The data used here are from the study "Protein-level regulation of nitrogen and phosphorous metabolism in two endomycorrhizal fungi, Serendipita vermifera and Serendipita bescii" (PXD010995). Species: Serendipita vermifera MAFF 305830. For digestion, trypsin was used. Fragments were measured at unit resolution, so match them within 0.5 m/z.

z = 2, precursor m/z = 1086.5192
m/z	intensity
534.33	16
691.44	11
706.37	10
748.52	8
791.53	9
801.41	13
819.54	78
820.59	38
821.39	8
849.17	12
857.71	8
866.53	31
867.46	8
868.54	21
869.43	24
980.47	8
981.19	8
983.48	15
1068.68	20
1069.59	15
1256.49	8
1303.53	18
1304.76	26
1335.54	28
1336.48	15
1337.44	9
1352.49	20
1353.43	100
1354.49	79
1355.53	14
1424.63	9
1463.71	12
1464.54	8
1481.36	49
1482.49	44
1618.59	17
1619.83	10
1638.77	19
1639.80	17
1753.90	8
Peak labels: 534.33 y5+, 869.43 y8+ +GYD, 983.48 y9+ +N, 1256.49 y12+ +GSQ[+0.9840], 1353.43 y13+ +P, 1424.63 y14+ +A, 1481.36 y15+ +G, 1618.59 y16+ +H, 866.53 y17++ +L, 980.47 y19++ +ID, 691.44 b6+, 748.52 b7+ +G, 819.54 b8+ +A, 1303.53 b13+, 1638.77 b16+ +GYD, 1753.90 b17+ +N[+0.9840], 1335.54 y13-H2O+, 1463.71 y15-H2O+, 801.41 b8-H2O+, 791.53 a8+, 820.59 b8+ M+1, 1336.48 y13-H2O+ M+1, 1354.49 y13+ M+1, 1482.49 y15+ M+1, 1639.80 b16+ M+1
Best candidate: VIIDLHGAPGSQ[+0.9840]NGYDN[+0.9840]SGQK (25%) / VIIDLHGAPGSQ[+0.9840]N[+0.9840]GYDNSGQK (20%) / VIIDLHGAPGSQN[+0.9840]GYDN[+0.9840]SGQK (20%) / VIIDLHGAPGSQ[+0.9840]NGYDNSGQ[+0.9840]K (20%)
From protein: Glycoside hydrolase family 5 protein (M408DRAFT_327240, A0A0C2XSA6) | Location: 161-181 | Organism: Serendipita vermifera